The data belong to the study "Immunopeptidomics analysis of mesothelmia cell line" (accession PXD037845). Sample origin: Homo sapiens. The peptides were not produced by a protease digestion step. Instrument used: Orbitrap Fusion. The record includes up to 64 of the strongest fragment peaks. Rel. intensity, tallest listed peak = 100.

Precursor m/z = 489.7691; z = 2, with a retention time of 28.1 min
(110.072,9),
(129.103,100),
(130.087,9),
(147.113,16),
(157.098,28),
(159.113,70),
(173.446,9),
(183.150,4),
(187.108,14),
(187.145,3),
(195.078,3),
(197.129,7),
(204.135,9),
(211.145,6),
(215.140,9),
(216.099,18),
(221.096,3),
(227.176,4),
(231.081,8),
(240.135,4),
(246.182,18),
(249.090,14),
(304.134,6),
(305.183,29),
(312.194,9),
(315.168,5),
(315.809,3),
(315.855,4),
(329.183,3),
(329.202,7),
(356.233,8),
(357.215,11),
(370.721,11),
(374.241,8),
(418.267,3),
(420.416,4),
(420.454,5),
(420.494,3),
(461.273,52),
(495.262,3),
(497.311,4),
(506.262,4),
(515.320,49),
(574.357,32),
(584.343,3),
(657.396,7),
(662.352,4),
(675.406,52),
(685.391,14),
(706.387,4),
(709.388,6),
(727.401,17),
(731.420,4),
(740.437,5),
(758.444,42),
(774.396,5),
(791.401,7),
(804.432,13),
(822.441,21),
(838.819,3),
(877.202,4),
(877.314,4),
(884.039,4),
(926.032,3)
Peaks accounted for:
- 147.11: y1 +K
- 246.18: y2 +V
- 374.24: y3 +Q
- 461.27: y4 +S
- 574.36: y5 +L
- 675.41: y6 +T
- 822.44: y7 +M(+15.99)
- 157.10: b2 +GV
- 304.13: b3 +M(+15.99)
- 130.09: y1-NH3
- 356.23: y3-H2O
- 357.22: y3-NH3
- 657.40: y6-H2O
- 329.20: y6-H2O++
- 758.44: y7-CH4SO
- 804.43: y7-H2O
- 240.14: b3-CH4SO
- 129.10: a2
- 187.15: int TL-CO
- 197.13: int TL-H2O
- 215.14: int TL
- 216.10: int SQ
- 221.10: int M(+15.99)T-CO
- 231.08: int M(+15.99)T-H2O
- 249.09: int M(+15.99)T
- 315.17: int SQV
- 329.18: int LSQ
Best hit: GVM(+15.99)TLSQVK, probability 99%
Chemical formula: C41H75N11O14S
Calculated mass: 977.5216 Da
Cleavages seen: 7 of 8
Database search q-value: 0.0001
Protein: Tumor necrosis factor receptor superfamily member 6 (FAS, P25445)
Location: 238-246
Taxon: Homo sapiens
Order not fixed by the main ion series: G1-V2
Likely interfering peptide: SVEM(+15.99)PLTGK/2 at m/z 489.25, with b2 187.11, y2 204.14, y3 305.18, y4 418.27, y5 515.32, y6 662.35, y7 791.40